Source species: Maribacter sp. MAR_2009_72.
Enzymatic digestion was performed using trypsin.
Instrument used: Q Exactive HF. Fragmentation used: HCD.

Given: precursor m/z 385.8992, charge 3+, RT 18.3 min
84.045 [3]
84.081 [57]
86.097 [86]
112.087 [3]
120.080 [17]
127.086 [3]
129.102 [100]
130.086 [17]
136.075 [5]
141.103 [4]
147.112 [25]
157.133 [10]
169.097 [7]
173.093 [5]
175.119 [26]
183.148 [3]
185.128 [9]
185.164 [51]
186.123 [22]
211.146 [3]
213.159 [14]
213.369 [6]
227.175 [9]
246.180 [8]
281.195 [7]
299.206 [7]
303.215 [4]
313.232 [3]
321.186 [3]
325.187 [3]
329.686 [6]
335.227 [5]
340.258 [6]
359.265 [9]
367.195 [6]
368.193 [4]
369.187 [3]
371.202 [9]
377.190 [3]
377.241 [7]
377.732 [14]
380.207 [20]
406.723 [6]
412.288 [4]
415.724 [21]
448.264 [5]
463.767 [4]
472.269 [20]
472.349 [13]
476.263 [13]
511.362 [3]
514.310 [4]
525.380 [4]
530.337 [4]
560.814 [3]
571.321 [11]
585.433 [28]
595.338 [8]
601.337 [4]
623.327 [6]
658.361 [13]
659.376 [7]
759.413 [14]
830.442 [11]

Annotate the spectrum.
84.081  K-NH3 immonium
86.097  L/I immonium
112.087  R-NH3 immonium
175.119  y1
185.164  a2
213.159  b2
329.686  y6++
369.187  y3-NH3
371.202  y7-H2O++
380.207  y7++
406.723  y8-H2O++
415.724  y8++
472.269  y9++
514.310  y4
601.337  y5
658.361  y6
759.413  y7
830.442  y8

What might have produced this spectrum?
#1 LVIATGSKPNR: confident, 99%

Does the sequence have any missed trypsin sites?
The peptide contains none.